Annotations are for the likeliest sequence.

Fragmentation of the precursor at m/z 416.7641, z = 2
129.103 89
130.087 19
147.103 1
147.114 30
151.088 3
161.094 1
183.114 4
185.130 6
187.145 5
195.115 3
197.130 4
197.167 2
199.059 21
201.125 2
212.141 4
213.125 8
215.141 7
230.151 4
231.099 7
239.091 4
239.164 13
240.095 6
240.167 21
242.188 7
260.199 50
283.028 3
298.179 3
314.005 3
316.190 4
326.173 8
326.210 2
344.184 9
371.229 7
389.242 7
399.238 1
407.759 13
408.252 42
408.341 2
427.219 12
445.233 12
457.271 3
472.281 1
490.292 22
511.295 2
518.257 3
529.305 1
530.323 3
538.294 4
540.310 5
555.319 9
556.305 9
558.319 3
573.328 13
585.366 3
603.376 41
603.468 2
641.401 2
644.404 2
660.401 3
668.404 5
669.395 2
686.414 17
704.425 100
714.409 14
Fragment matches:
mz,ion
147.114,y1 +K
260.199,y2 +L
389.242,y3 +E
490.292,y4 +T
603.376,y5 +L
704.425,y6 +T
230.151,b2 +KT
573.328,b5 +LTE
686.414,b6 +L
129.103,y1-H2O
130.087,y1-NH3
242.188,y2-H2O
371.229,y3-H2O
472.281,y4-H2O
585.366,y5-H2O
212.141,b2-H2O
213.125,b2-NH3
326.210,b3-NH3
555.319,b5-H2O
556.305,b5-NH3
668.404,b6-H2O
407.759,parent-H2O 2+
408.252,parent-NH3 2+
187.145,internal TL-CO
197.130,internal TL-H2O
215.141,internal TL
231.099,internal TE
298.179,internal TLT-H2O
316.190,internal TLT
326.173,internal LTE-H2O
344.184,internal LTE
445.233,internal TLTE
457.271,internal LTEL
Call: KTLTELK
Assignment confidence: 99%
Molecular formula: C37H69N9O12
Monoisotopic mass: 831.5066 Da
Intensity explained: 79%
Neutral mass: 831.514 Da
Order not fixed by the main ion series: none

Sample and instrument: The sample material stems from Homo sapiens. The digesting enzyme was trypsin. Dissociation method: HCD.